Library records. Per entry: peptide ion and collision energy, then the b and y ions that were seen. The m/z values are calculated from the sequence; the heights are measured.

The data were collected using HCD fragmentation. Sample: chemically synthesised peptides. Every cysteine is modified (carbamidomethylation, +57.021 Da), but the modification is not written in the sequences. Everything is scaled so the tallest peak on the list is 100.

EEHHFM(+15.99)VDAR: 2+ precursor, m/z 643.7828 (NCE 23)
175.119:5 <y1>
246.156:100 <y2>
396.151:21 <b3>
446.211:9 <y7^2>
514.740:66 <y8^2>
533.210:15 <b4>
579.261:10 <y9^2>
607.287:7 <y5>
680.279:6 <b5>
754.355:24 <y6>
891.414:25 <y7>
1041.409:55 <b8>

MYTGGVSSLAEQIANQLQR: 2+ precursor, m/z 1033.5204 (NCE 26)
175.119:32 <y1>
295.111:11 <b2>
303.178:34 <y2>
396.159:11 <b3>
416.262:34 <y3>
453.180:1 <b4>
510.202:7 <b5>
544.320:24 <y4>
609.270:34 <b6>
642.357:1 <y11^2>
658.363:62 <y5>
696.302:14 <b7>
729.389:100 <y13^2>
729.400:100 <y6>
783.334:7 <b8>
835.945:7 <y16^2>
842.484:43 <y7>
886.469:26 <y17^2>
896.418:16 <b9>
967.455:15 <b10>
968.000:4 <y18^2>
970.543:43 <y8>
1096.498:10 <b11>
1099.585:57 <y9>
1170.623:74 <y10>
1224.557:10 <b12>
1283.707:27 <y11>
1337.641:14 <b13>
1370.739:29 <y12>
1408.678:8 <b14>
1457.771:55 <y13>
1522.721:3 <b15>
1556.839:4 <y14>
1613.861:4 <y15>
1650.779:3 <b16>
1670.882:4 <y16>
1763.863:1 <b17>
1771.930:1 <y17>

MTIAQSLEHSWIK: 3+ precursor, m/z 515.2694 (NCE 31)
147.113:39 <y1>
233.095:42 <b2>
260.197:18 <y2>
335.687:7 <y5^2>
446.276:7 <y3>
500.267:17 <y8^2>
533.308:23 <y4>
564.296:21 <y9^2>
599.814:100 <y10^2>
656.356:51 <y11^2>
670.367:31 <y5>
706.880:40 <y12^2>
799.410:25 <y6>
912.494:21 <y7>
999.526:66 <y8>
1127.584:12 <y9>
1198.621:28 <y10>

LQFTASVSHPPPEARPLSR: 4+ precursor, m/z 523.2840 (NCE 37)
175.119:6 <y1>
236.648:1 <y4^2>
242.150:14 <b2>
341.530:1 <y9^3>
350.217:17 <y6^2>
373.880:4 <y10^3>
375.235:1 <y3>
419.567:2 <y11^3>
448.577:1 <y12^3>
463.264:6 <y8^2>
472.288:5 <y4>
481.600:1 <y13^3>
486.251:1 <b9^2>
510.611:4 <y14^3>
511.791:25 <y9^2>
534.290:3 <y15^3>
560.317:100 <y10^2>
567.973:4 <y16^3>
616.995:5 <y17^3>
628.847:8 <y11^2>
648.335:1 <b6>
672.363:15 <y12^2>
699.426:2 <y6>
721.897:4 <y13^2>
765.413:8 <y14^2>
800.931:8 <y15^2>
834.436:1 <b8>
851.455:4 <y16^2>
925.521:3 <y8>
1022.574:3 <y9>
1119.627:3 <y10>

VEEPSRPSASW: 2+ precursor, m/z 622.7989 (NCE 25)
205.097:19 <y1>
229.118:63 <b2>
292.129:17 <y2>
358.161:24 <b3>
363.166:1 <y3>
444.222:18 <y8^2>
450.198:1 <y4>
455.214:1 <b4>
477.238:1 <b9^2>
508.743:6 <y9^2>
520.754:4 <b10^2>
547.251:10 <y5>
573.265:3 <y10^2>
698.347:10 <b6>
703.352:2 <y6>
790.384:4 <y7>
795.400:2 <b7>
882.432:2 <b8>
887.437:100 <y8>
953.469:13 <b9>
1016.480:51 <y9>
1040.501:17 <b10>
1145.522:6 <y10>

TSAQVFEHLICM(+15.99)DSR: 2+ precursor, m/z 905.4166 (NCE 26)
175.119:23 <y1>
189.087:7 <b2>
262.151:100 <y2>
388.183:40 <b4>
487.251:27 <b5>
662.295:18 <y10^2>
684.244:39 <y5>
711.829:19 <y11^2>
763.362:14 <b7>
775.858:15 <y12^2>
797.328:39 <y6>
811.377:39 <y13^2>
854.893:8 <y14^2>
900.421:24 <b8>
910.412:27 <y7>
1013.505:35 <b9>
1047.471:51 <y8>
1126.589:33 <b10>
1176.514:37 <y9>
1323.582:52 <y10>
1422.650:16 <y11>
1548.682:23 <b13>

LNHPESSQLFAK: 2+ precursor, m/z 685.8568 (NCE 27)
147.113:7 <y1>
218.150:10 <y2>
228.134:3 <b2>
365.193:60 <b3>
447.209:2 <b8^2>
462.246:1 <b4>
478.302:3 <y4>
503.764:12 <y9^2>
572.293:76 <y10^2>
577.285:1 <b10^2>
591.289:2 <b5>
606.361:1 <y5>
612.804:2 <b11^2>
629.315:14 <y11^2>
678.321:1 <b6>
693.393:2 <y6>
765.353:1 <b7>
780.425:4 <y7>
893.411:5 <b8>
909.468:5 <y8>
1006.520:100 <y9>
1143.579:4 <y10>
1153.564:5 <b10>
1224.601:5 <b11>
1257.622:1 <y11>

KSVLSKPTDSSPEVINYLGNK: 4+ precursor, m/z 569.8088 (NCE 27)
147.113:3 <y1>
215.143:2 <b6^3>
216.134:3 <b2>
261.156:3 <y2>
297.666:2 <y5^2>
315.203:2 <b3>
318.177:17 <y3>
354.687:3 <y6^2>
411.229:8 <y7^2>
428.287:7 <b4>
431.261:19 <y4>
452.905:2 <b13^3>
460.764:1 <y8^2>
485.928:1 <b14^3>
515.319:5 <b5>
523.622:1 <b15^3>
565.806:18 <b11^2>
573.811:2 <y10^2>
594.325:23 <y5>
614.333:3 <b12^2>
615.991:2 <b17^3>
616.983:1 <y17^3>
643.414:2 <b6>
653.686:1 <b18^3>
660.843:2 <y12^2>
678.854:100 <b13^2>
708.367:65 <y6>
728.388:77 <b14^2>
784.930:11 <b15^2>
817.407:1 <y15^2>
821.452:21 <y7>
841.952:9 <b16^2>
920.520:5 <y8>
923.483:3 <b17^2>
956.541:1 <b9>
1130.605:3 <b11>
1146.615:1 <y10>

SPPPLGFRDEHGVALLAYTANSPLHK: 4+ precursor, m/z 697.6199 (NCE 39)
147.113:75 <y1>
185.092:56 <b2>
282.145:9 <b3>
284.172:54 <y2>
348.195:15 <y6^2>
411.872:9 <b11^3>
430.879:47 <b12^3>
463.902:31 <b13^3>
487.581:58 <b14^3>
494.309:56 <y4>
525.276:33 <b15^3>
581.341:19 <y5>
617.304:10 <b11^2>
645.815:18 <b12^2>
695.383:100 <y6>
696.372:36 <b7>
730.868:43 <b14^2>
765.390:9 <b22^3>
766.421:43 <y7>
843.952:12 <b16^2>
867.468:38 <y8>
868.462:18 <y24^3>
879.470:12 <b17^2>
1030.532:32 <y9>
1046.550:13 <y19^2>
1101.569:20 <y10>

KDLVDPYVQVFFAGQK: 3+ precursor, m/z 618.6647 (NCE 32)
147.113:38 <y1>
332.193:27 <y3>
357.213:7 <b3>
403.230:35 <y4>
456.282:12 <b4>
550.298:45 <y5>
571.309:43 <b5>
668.361:38 <b6>
697.367:84 <y6>
796.435:47 <y7>
831.425:100 <b7>
924.494:47 <y8>
930.493:26 <b8>
1157.620:11 <b10>

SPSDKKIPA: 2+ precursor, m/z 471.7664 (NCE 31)
185.092:11 <b2>
187.108:100 <y2>
272.124:2 <b3>
278.694:1 <y5^2>
300.192:3 <y3>
322.174:1 <b6^2>
378.716:1 <b7^2>
379.724:4 <y7^2>
387.151:6 <b4>
427.243:3 <b8^2>
428.250:21 <y8^2>
515.246:8 <b5>
556.382:2 <y5>
643.341:16 <b6>
671.409:2 <y6>
756.425:29 <b7>
758.441:6 <y7>

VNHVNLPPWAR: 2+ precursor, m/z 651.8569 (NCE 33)
175.119:39 <y1>
351.178:56 <b3>
450.246:17 <b4>
529.283:6 <b9^2>
529.288:6 <y4>
545.301:39 <y9^2>
564.289:18 <b5>
626.341:93 <y5>
677.373:7 <b6>
739.425:24 <y6>
853.468:100 <y7>
952.536:47 <y8>

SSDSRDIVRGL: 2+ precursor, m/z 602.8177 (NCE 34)
132.102:1 <y1>
175.071:4 <b2>
189.123:5 <y2>
290.098:2 <b3>
345.224:4 <y3>
377.130:1 <b4>
381.175:1 <b7^2>
414.756:1 <y7^2>
444.293:5 <y4>
458.272:100 <y8^2>
508.760:12 <b9^2>
515.786:4 <y9^2>
533.231:2 <b5>
537.270:4 <b10^2>
557.377:13 <y5>
559.302:1 <y10^2>
648.258:10 <b6>
672.404:8 <y6>
761.342:4 <b7>
860.411:6 <b8>

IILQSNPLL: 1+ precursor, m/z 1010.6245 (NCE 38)
132.102:1 <y1>
227.175:100 <b2>
245.186:13 <y2>
340.259:18 <b3>
342.239:37 <y3>
456.282:3 <y4>
468.318:5 <b4>
555.350:3 <b5>
669.393:1 <b6>
766.446:1 <b7>